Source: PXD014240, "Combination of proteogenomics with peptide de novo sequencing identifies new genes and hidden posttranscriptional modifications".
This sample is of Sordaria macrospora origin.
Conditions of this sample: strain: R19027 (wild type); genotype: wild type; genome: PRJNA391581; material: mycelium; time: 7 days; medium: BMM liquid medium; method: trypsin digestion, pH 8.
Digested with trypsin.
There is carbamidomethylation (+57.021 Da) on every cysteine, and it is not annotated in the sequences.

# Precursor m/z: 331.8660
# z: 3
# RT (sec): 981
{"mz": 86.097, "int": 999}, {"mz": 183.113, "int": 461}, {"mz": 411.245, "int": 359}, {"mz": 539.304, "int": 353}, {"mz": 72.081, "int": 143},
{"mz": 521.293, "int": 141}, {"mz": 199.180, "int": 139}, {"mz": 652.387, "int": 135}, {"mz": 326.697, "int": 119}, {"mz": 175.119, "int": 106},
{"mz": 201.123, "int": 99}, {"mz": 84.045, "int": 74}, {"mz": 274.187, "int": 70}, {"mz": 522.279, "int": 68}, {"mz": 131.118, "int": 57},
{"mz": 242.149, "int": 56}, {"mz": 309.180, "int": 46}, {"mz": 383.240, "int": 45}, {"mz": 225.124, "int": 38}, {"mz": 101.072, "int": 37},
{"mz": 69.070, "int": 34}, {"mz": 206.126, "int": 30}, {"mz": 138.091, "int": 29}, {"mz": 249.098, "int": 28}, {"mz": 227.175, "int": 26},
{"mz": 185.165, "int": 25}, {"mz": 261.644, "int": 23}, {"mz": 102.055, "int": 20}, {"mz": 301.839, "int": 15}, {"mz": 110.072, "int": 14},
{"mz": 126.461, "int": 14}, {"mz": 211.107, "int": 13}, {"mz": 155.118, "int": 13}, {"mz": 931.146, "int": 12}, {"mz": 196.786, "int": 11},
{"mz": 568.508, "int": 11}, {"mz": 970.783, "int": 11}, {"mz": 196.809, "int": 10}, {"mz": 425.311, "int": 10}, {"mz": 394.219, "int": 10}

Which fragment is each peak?
175.119  y1 +R
274.187  y2 +V
411.245  y3 +H
206.126  y3^2
539.304  y4 +Q
652.387  y5 +L
326.697  y5^2
383.240  y6^2 +I
394.219  y3-17
521.293  y4-18
522.279  y4-17
261.644  y4-17^2
211.107  b2-18
102.055  a1
201.123  a2
199.180  IL-28 internal
227.175  IL internal
242.149  LQ internal
72.081  imm(V)
84.045  imm(E-18)
86.097  imm(L/I)
101.072  imm(Q)
110.072  imm(H)

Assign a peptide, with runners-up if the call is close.
EVILQHVR (prob. 0.99)

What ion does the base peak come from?
m/z 86.097 is labelled imm(L/I), which refers to the immonium ion of leucine or isoleucine.

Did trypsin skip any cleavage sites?
No site was missed.